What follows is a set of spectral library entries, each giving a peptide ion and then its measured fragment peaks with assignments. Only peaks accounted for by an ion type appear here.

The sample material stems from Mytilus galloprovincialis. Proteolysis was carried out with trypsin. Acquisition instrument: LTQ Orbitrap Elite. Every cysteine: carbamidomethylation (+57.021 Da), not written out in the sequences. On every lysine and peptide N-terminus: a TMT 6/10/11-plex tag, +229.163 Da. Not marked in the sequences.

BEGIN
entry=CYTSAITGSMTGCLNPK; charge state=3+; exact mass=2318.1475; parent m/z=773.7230
#m/e	Relative	Ion
133.043	95	immonium C(cam)
230.170	329	tag ion
376.275	202	y1
390.203	57	b1
473.328	999	y2
553.263	110	b2
570.341	77	y3-NH3
587.370	180	y3
654.310	109	b3
700.461	111	y4
723.332	162	b4-H2O
741.339	398	b4
784.381	74	a5
812.379	943	b5
860.479	107	y5
917.499	150	y6
925.459	446	b6
1018.549	126	y7
1026.499	132	b7
1152.552	142	b9-H2O
END
P(correct): 99%

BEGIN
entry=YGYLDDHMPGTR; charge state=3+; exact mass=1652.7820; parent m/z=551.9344
#m/e	Relative	Ion
104.053	35	immonium M
110.071	932	immonium H
136.076	193	immonium Y
158.092	82	y1-NH3
175.119	156	y1
230.170	717	tag ion
256.128	62	PGT internal
259.140	54	y2-NH3
276.168	29	y2
333.187	33	y3
365.238	57	a1
393.232	40	b1
413.215	168	y4-NH3
430.241	887	y4
450.254	168	b2
561.281	273	y5
613.318	346	b3
698.338	109	y6
698.404	104	a4
726.395	46	b4
841.427	332	b5
956.455	999	b6
END
P(correct): 99%

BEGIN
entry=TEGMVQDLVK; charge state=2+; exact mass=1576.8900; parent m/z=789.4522
#m/e	Relative	Ion
230.170	999	tag ion
303.223	87	a1
331.218	80	b1
376.275	418	y1
432.265	30	a2
460.261	127	b2
475.343	128	y2
517.281	94	b3
588.427	233	y3
620.326	157	a4
648.324	391	b4
703.454	110	y4
719.396	61	a5
747.390	223	b5
831.514	123	y5
847.457	38	a6
875.448	123	b6
930.576	94	y6
972.458	40	b7-H2O
990.475	831	b7
1103.553	311	b8
1118.644	133	y8
1202.618	193	b9
1577.888	147	precursor
END
P(correct): 99%